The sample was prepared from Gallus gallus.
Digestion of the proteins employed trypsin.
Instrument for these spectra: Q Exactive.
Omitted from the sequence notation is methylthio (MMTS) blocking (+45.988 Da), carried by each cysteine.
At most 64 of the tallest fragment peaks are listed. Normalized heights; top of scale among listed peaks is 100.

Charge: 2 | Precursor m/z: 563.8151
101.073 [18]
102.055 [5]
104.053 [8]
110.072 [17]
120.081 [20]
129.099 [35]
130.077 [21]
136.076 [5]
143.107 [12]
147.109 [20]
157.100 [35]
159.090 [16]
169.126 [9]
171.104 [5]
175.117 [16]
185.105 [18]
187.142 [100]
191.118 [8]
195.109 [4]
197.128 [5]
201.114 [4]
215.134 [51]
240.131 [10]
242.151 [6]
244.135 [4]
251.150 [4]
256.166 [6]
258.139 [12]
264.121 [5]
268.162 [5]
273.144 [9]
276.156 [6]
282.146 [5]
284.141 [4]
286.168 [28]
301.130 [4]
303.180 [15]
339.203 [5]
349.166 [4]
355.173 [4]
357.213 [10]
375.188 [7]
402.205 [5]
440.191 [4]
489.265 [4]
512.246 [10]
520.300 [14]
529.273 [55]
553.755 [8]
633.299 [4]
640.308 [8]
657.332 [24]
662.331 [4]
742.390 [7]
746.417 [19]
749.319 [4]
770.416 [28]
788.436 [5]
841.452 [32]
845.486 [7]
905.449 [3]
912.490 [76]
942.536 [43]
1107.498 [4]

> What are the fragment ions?
m/z 187.14: a2
m/z 912.49: y8
m/z 529.27: y4
m/z 841.45: y7
m/z 770.42: y6
m/z 657.33: y5
m/z 175.12: y1
m/z 303.18: y2
m/z 357.21: b4
m/z 512.25: y4-NH3
m/z 640.31: y5-NH3
m/z 256.17: int(LAA)
m/z 242.15: int(LQ)
m/z 102.06: E immonium
m/z 339.20: b4-H2O
m/z 197.13: b2-H2O

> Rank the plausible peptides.
TLAALQPEQR 0.99

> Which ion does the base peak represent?
Identity of m/z 187.142: a2 - the first 2 residues (TL), charge 1+, minus CO.